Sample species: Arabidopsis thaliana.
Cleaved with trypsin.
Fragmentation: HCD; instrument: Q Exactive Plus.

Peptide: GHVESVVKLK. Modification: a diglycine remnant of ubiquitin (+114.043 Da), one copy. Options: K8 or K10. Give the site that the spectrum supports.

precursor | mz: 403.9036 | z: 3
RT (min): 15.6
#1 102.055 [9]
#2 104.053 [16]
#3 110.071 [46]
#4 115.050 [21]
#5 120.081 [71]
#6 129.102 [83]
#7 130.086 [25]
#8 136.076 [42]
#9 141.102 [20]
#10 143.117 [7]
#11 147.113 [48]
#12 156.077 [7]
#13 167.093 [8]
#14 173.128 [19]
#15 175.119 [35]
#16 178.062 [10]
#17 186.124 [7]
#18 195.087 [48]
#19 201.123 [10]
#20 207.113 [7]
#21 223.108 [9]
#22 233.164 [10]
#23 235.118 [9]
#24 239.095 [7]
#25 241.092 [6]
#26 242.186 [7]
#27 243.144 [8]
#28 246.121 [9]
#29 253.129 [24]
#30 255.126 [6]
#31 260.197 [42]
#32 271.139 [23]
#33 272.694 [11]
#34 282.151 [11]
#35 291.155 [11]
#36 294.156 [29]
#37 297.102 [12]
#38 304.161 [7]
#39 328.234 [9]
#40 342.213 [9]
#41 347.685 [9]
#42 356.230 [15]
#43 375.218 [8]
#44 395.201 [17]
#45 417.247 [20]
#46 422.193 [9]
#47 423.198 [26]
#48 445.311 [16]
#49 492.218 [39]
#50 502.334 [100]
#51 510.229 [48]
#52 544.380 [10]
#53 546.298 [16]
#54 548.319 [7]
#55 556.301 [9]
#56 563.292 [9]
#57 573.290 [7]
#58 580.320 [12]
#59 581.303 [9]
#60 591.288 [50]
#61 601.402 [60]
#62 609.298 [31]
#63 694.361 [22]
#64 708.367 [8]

K8 fits y1 at 147.113 and y2 at 260.197; the alternative, K10, fails to. Site = K8; peptide = GHVESVVK[+114.0429]LK.

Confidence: very strong
Labelled peaks: y3 (502.33); y1-H2O (129.10); y4 (601.40); b6-H2O (591.29); b2 (195.09); y1 (147.11); b5 (510.23); H immonium (110.07); y2 (260.20); b5-H2O (492.22); b6 (609.30); b3 (294.16); b4 (423.20); y1-NH3 (130.09); a4 (395.20); int. K[+114.0429]L (356.23); int. K[+114.0429]L-CO (328.23); int. VK[+114.0429] (342.21); a6 (581.30); E immonium (102.06); b7 (708.37); a2 (167.09); y2-H2O (242.19)